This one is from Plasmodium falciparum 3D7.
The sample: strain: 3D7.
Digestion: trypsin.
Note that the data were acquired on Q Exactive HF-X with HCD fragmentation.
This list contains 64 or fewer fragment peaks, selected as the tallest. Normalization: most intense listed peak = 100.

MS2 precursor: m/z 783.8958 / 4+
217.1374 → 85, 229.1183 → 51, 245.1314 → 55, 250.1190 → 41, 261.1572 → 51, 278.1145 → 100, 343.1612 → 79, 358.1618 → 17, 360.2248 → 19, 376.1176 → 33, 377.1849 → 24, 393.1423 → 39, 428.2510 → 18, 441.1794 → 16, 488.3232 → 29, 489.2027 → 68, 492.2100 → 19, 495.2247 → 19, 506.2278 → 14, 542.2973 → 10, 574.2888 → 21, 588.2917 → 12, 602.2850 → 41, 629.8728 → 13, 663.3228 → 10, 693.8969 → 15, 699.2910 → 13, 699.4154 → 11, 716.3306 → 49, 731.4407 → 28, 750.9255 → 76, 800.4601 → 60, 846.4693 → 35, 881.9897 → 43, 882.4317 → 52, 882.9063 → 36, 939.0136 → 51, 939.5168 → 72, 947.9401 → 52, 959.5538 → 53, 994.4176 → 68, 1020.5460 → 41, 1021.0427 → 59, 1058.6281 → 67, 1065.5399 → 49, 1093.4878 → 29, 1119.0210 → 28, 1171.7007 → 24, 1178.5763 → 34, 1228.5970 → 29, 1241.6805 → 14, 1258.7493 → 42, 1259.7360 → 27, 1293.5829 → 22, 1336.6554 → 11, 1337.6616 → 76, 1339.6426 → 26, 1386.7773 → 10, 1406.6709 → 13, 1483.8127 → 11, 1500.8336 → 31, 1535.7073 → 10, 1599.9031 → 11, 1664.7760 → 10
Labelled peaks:
m/z 261.16: y_2 +NK
m/z 360.22: y_3 +V
m/z 488.32: y_4 +K
m/z 731.44: y_6 +KD
m/z 846.47: y_7 +D
m/z 959.55: y_8 +I
m/z 1058.63: y_9 +V
m/z 1171.70: y_10 +I
m/z 1258.75: y_11 +S
m/z 629.87: y_11 2+
m/z 1386.78: y_12 +Q
m/z 693.90: y_12 2+
m/z 1500.83: y_13 +N
m/z 750.93: y_13 2+
m/z 1599.90: y_14 +V
m/z 800.46: y_14 2+
m/z 881.99: y_15 2+ +Y
m/z 939.01: y_16 2+ +N
m/z 1020.55: y_17 2+ +Y
m/z 245.13: b_2 +IM
m/z 489.20: b_4 +ED
m/z 602.29: b_5 +I
m/z 716.33: b_6 +N
m/z 994.42: b_8 +YD
m/z 1093.49: b_9 +V
m/z 1483.81: y_13-NH3
m/z 699.29: b_6-NH3
m/z 217.14: a_2
m/z 574.29: a_5
m/z 229.12: internal-DI
m/z 250.12: internal-NY-CO
m/z 278.11: internal-NY
m/z 343.16: internal-DIN
m/z 358.16: internal-EDI
m/z 376.12: internal-MED
m/z 377.18: internal-VYN
m/z 393.14: internal-NYD
m/z 428.25: internal-QSIV
m/z 441.18: internal-YNY
m/z 492.21: internal-NYDV
m/z 506.23: internal-DINY
m/z 939.52: y_16 2+ isotope
m/z 1021.04: y_17 2+ isotope
Top hit: IMEDINYDVYNYVNQSIVIDKDKVNK, probability 0.99
Elemental formula: C139H218N34O46S; Precursor error: +1.8 ppm; Protein: ATP-dependent protease ATPase subunit ClpY (PF3D7_0907400, Q8I377); Position in protein: 881-906; Organism: Plasmodium falciparum; Measured neutral mass: 3131.554 Da; Residues whose order the peaks leave open: I1-M2, E3-D4, Y7-D8, K21-D22, N25-K26